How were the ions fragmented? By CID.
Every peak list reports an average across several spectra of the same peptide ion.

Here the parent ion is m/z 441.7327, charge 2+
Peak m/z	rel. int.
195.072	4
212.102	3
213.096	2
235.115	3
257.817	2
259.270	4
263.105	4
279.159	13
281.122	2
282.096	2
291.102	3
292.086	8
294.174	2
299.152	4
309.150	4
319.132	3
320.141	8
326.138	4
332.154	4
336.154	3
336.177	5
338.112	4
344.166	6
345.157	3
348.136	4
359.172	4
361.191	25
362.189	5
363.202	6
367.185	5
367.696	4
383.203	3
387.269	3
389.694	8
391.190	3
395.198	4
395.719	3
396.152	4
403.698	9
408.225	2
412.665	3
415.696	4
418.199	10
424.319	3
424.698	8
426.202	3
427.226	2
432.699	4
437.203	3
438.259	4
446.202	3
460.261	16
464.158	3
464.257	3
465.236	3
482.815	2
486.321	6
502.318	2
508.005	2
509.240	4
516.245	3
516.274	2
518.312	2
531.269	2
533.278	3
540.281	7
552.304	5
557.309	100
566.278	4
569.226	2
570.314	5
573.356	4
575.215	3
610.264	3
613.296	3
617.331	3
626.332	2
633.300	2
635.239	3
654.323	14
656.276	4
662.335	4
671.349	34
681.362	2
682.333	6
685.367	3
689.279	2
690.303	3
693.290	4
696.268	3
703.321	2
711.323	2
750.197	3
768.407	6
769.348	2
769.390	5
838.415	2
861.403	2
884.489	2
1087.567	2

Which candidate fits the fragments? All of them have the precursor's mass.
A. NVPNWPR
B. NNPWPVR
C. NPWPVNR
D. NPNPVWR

Select D (NPNPVWR).

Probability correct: 0.98
Marked peaks:
  195.072 b2-17
  212.102 b2
  279.159 y4^2
  309.150 int. PNP
  326.138 b3
  336.177 y5^2
  344.166 y2-17
  361.191 y2
  362.189 y2 iso1
  383.203 int. PVW
  460.261 y3
  540.281 y4-17
  557.309 y4
  654.323 y5-17
  671.349 y5
  690.303 b6-18
  768.407 y6